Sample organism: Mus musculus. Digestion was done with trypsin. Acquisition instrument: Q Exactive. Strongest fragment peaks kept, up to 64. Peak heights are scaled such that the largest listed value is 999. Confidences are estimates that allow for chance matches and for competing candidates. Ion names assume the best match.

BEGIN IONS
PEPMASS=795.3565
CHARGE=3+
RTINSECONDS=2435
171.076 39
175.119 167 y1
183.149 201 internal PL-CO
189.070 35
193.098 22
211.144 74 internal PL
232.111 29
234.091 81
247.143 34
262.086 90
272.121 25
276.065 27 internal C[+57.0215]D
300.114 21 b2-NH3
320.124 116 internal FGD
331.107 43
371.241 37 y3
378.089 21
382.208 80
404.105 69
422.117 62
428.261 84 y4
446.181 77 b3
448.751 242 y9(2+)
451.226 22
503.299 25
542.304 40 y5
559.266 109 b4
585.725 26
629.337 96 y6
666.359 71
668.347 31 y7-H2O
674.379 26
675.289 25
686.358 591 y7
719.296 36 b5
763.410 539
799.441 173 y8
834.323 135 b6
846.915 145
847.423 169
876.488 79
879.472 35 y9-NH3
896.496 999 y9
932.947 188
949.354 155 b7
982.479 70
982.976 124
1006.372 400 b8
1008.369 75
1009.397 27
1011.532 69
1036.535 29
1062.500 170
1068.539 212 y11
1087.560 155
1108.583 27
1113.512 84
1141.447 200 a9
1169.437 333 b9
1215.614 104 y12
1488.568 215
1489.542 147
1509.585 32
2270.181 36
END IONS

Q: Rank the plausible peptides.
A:
* RC[+57.0215]ELC[+57.0215]DDGYFGDPLGSNGPVR - 99%

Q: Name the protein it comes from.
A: Laminin subunit gamma-1 (Lamc1, P02468), residues 801 to 821.

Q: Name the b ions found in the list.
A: b3, b4, b5, b6, b7, b8 and b9.